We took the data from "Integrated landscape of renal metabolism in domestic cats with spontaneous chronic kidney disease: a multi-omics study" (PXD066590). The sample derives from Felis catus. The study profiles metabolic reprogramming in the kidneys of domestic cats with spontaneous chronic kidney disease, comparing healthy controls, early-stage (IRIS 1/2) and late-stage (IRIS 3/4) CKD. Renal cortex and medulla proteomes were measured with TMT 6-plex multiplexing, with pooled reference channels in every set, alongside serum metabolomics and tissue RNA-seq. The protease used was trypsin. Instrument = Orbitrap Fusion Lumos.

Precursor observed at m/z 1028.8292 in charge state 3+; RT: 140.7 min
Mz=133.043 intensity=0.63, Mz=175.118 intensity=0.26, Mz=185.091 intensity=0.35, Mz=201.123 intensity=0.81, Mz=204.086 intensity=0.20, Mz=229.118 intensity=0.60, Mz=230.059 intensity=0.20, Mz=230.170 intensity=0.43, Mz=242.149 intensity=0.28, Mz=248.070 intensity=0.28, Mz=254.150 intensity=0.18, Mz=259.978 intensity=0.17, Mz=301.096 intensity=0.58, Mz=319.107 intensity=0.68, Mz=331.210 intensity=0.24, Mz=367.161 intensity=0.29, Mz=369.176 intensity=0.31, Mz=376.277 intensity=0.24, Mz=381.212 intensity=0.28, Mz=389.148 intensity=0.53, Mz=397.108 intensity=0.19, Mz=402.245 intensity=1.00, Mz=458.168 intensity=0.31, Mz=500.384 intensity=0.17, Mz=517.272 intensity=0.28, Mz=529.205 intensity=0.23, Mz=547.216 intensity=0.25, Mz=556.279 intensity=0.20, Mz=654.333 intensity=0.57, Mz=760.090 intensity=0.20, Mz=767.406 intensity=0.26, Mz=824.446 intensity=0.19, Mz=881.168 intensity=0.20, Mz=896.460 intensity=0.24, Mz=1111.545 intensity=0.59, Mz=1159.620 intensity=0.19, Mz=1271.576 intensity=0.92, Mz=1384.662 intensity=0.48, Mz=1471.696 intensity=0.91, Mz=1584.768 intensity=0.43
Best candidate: DIC(+57.02)SALQANPSLTELSLC(+57.02)TNELHDAGVR (confidence 0.99)
Modified residues: carbamidomethylation on C3 and carbamidomethylation on C18 | Theoretical neutral mass: 3083.4652 Da | Bond coverage: 15 of 27 | Protein: Ribonuclease inhibitor (RNH1, A0ABI7W5Q9) | Taxon: Felis catus | Residues whose order the peaks leave open: D1-I2, S4-A5, L6-E14, T19-N20, G26-V27
Labelled peaks:
Mz=133.043 intensity=0.63 label=Imm-C(cam), Mz=175.118 intensity=0.26 label=y1, Mz=185.091 intensity=0.35 label=internal-PS, Mz=201.123 intensity=0.81 label=a2, Mz=204.086 intensity=0.20 label=unknown, Mz=229.118 intensity=0.60 label=b2, Mz=230.059 intensity=0.20 label=internal-C(+57.02)S-H2O, Mz=230.170 intensity=0.43 label=unknown, Mz=242.149 intensity=0.28 label=internal-LQ, Mz=248.070 intensity=0.28 label=internal-C(+57.02)S, Mz=254.150 intensity=0.18 label=unknown, Mz=259.978 intensity=0.17 label=unknown, Mz=301.096 intensity=0.58 label=internal-C(+57.02)SA-H2O, Mz=319.107 intensity=0.68 label=internal-C(+57.02)SA, Mz=331.210 intensity=0.24 label=y3, Mz=367.161 intensity=0.29 label=unknown, Mz=369.176 intensity=0.31 label=unknown, Mz=376.277 intensity=0.24 label=unknown, Mz=381.212 intensity=0.28 label=unknown, Mz=389.148 intensity=0.53 label=b3, Mz=397.108 intensity=0.19 label=unknown, Mz=402.245 intensity=1.00 label=y4, Mz=458.168 intensity=0.31 label=b4-H2O, Mz=500.384 intensity=0.17 label=unknown, Mz=517.272 intensity=0.28 label=y5, Mz=529.205 intensity=0.23 label=b5-H2O, Mz=547.216 intensity=0.25 label=b5, Mz=556.279 intensity=0.20 label=y10(2+), Mz=654.333 intensity=0.57 label=y6, Mz=760.090 intensity=0.20 label=unknown, Mz=767.406 intensity=0.26 label=y7, Mz=824.446 intensity=0.19 label=unknown, Mz=881.168 intensity=0.20 label=unknown, Mz=896.460 intensity=0.24 label=y8, Mz=1111.545 intensity=0.59 label=y10, Mz=1159.620 intensity=0.19 label=unknown, Mz=1271.576 intensity=0.92 label=y11, Mz=1384.662 intensity=0.48 label=y12, Mz=1471.696 intensity=0.91 label=y13, Mz=1584.768 intensity=0.43 label=y14